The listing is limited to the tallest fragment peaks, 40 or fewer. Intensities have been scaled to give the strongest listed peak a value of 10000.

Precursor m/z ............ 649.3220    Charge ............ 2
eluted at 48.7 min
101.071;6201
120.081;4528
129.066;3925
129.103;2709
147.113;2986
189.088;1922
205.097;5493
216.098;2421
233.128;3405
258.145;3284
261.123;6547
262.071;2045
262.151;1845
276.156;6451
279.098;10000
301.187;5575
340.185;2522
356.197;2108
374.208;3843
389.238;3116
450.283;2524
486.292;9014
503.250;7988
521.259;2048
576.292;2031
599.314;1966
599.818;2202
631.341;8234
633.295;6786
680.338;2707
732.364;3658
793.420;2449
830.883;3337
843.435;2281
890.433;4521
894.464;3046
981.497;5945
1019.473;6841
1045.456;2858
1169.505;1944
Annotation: 147.11 is y1, 450.28 is y3, 680.34 is y5, 793.42 is y6, 894.46 is y7, 981.50 is y8, 189.09 is b2, 129.10 is y1-H2O, 101.07 is imm Q, 120.08 is imm F
Peptide candidates:
  TSQSTIDDFRK (confidence 99%)
Modifications: none
Molecular formula: C54H88N16O21
Calculated mass: 1296.6310 Da
Error: -1.2 ppm
Neutral mass: 1296.629 Da
Residues the ladder does not order: T1-S2, F9-R10

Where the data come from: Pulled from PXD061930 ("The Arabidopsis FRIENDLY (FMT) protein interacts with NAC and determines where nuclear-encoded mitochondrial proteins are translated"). Sample species: Arabidopsis thaliana. Recorded for this sample: material: seedlings; time: 8 days growth, 6 h biotin labelling; medium: liquid medium; extract: streptavidin-purified biotinylated proteins, on-bead trypsin digest. The digesting enzyme was trypsin. The instrument was Q Exactive Plus.